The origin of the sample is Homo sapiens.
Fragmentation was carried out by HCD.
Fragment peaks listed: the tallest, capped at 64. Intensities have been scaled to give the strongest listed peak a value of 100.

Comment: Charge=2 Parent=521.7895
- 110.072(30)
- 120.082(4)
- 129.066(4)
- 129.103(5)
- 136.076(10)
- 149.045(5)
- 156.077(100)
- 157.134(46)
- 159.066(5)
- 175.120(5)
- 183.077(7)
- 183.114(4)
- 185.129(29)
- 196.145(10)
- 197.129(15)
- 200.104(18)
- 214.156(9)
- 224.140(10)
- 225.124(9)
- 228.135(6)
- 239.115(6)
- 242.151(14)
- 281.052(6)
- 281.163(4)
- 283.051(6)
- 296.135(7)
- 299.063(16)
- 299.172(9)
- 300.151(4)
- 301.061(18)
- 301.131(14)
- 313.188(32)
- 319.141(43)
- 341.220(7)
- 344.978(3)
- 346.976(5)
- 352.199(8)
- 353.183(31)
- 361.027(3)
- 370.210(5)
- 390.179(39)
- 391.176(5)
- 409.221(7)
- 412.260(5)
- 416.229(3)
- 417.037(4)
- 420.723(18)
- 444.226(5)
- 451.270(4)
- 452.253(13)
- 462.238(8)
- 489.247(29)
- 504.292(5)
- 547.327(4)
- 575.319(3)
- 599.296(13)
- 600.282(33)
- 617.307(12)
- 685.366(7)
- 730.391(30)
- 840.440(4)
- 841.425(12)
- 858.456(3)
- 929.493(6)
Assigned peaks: imm. H (110.07); imm. Y (136.08); y1 (156.08); a2 (157.13); b2 (185.13); int(AQ) (200.10); int(QL-28) (214.16); int(QV) (228.14); int(QL) (242.15); int(QVA) (299.17); y2-18 (301.13); b3 (313.19); y2 (319.14); int(LQV) (341.22); int(QLQ) (370.21); y3 (390.18); int(LQVA) (412.26); int(QVAY) (462.24); y4 (489.25); y5-17 (600.28); y5 (617.31); y6 (730.39); y7-17 (841.43); y7 (858.46); y8 (929.49)
Suggested sequence: LAQLQVAYH
ID confidence: 0.99
Next best: nothing close
Formula: C48H75N13O13; Theoretical neutral mass: 1041.5607 Da; Mass error: +3.6 ppm; Residues whose order the peaks leave open: none